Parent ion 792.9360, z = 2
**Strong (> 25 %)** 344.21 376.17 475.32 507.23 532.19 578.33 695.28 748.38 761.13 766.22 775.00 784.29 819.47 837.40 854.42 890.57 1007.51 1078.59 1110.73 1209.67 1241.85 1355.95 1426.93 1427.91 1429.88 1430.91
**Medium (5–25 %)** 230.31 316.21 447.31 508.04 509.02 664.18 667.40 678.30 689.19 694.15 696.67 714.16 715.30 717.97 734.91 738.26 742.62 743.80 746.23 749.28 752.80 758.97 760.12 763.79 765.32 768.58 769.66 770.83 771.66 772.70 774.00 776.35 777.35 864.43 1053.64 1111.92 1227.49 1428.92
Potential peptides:
1. (+229.16)-NMGYAAK(+42.01)AMK(+229.16) | secure
PTMs: a TMT 6/10/11-plex tag on the N-terminus, acetylation on K7 and a TMT 6/10/11-plex tag on K10
Chemical formula: C64[13C]8H119N15[15N]2O18S2
Error: +0.3 ppm
Explained intensity: 64%
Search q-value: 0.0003
Taxon: Homo sapiens
Observed mass: 1583.857 Da
Stretches of unproven order: none
Peak labels: 376.17 -> y1; 507.23 -> y2; 578.33 -> y3; 748.38 -> y4; 819.47 -> y5; 890.57 -> y6; 1053.64 -> y7; 1110.73 -> y8; 1241.85 -> y9; 344.21 -> b1; 475.32 -> b2; 532.19 -> b3; 695.28 -> b4; 766.22 -> b5; 837.40 -> b6; 1007.51 -> b7; 1078.59 -> b8; 1209.67 -> b9; 678.30 -> b4-17; 316.21 -> a1; 447.31 -> a2; 667.40 -> a4; 784.29 -> p-18^2; 508.04 -> y2+i; 1111.92 -> y8+i

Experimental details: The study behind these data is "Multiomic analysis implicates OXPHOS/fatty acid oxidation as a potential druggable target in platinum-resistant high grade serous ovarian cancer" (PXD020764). The sample was prepared from Homo sapiens. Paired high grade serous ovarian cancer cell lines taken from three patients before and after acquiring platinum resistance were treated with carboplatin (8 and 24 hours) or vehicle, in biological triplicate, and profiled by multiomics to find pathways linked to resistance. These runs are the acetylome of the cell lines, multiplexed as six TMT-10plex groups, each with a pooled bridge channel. Sample conditions: material: cells; health: high grade serous ovarian cancer; extract: acetyl-lysine peptide enrichment (acetylome); multiplexed conditions: cell line pairs (platinum-sensitive and resistant), carboplatin 8 h, 24 h or vehicle, plus bridge channel. Protease used: trypsin. MS/MS on Orbitrap Fusion, fragmentation by CID. MS2 resolution: low (0.5 m/z tolerance).